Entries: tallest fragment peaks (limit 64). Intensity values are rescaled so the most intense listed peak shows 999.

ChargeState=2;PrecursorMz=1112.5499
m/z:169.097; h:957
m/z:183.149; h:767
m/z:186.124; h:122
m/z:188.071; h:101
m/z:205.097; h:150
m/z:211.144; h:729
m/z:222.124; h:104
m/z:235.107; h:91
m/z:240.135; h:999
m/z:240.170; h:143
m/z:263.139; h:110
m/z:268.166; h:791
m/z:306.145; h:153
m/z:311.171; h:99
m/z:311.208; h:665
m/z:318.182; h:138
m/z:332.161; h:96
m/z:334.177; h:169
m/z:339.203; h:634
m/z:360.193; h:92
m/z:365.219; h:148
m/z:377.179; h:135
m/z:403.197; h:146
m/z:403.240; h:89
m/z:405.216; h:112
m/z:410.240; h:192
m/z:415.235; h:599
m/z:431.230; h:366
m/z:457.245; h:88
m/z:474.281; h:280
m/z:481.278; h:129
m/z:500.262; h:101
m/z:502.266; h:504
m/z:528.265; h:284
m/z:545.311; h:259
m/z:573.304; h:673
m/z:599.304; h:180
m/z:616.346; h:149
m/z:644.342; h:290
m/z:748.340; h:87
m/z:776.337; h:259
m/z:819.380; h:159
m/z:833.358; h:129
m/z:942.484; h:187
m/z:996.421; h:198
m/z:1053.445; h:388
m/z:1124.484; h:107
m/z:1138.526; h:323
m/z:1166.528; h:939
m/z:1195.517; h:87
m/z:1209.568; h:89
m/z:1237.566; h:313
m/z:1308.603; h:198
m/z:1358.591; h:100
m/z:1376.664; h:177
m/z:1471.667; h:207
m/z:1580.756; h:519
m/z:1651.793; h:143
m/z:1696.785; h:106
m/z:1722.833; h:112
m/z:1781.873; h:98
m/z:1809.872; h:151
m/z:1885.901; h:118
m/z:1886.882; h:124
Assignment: APAVYAAPSYGYAHGYGIPIW
Match confidence: 0.99
Alternative assignments: none found
Molecular formula: C109H146N24O27 | Monoisotopic mass: 2223.0789 Da | Precursor error: +2.8 ppm | Source protein: Uncharacterized protein (HERILL_LOCUS4010, A0A7R8UHX2) | Location: 58-78 | Species: Hermetia illucens | Neutral mass: 2223.085 Da | Order not fixed by the main ion series: A1-P2, P8-A13, H14-G17
Fragment assignments: b3 240.135, b2 169.097, internal PAV 268.166, b6 573.304, a4 311.208, b4 339.203, y3 415.235, y14 1580.756, b5 502.266, internal PAVY 431.230, b7 644.342, a6 545.311, y8 942.484, internal AVY 334.177, internal YAA 306.145, b18 1809.872, y1 205.097, a7 616.346, internal YAAP 403.197, y15 1651.793, y2 318.182, y17 1885.901, y16 1722.833, internal AVYA 405.216, b17 1696.785, b3-H2O 222.124, a18 1781.873

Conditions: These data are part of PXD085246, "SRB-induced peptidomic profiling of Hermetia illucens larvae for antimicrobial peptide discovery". Sample organism: Hermetia illucens. The study looks for antimicrobial peptides that black soldier fly larvae make when challenged with the sulfate-reducing bacterium Desulfovibrio vulgaris. Fifth-instar larvae injected with D. vulgaris were compared with untreated control larvae by peptidomics, and upregulated peptides were screened as antimicrobial candidates. Conditions of this sample: material: whole larvae; time: fifth-instar larvae, 24 h after challenge; treatment: untreated control; extract: 8 M urea lysate, ultrafiltration filtrate (peptides). Note that the peptides were measured with no protease digestion. MS2 spectra: HCD, acquired on Q Exactive HF-X.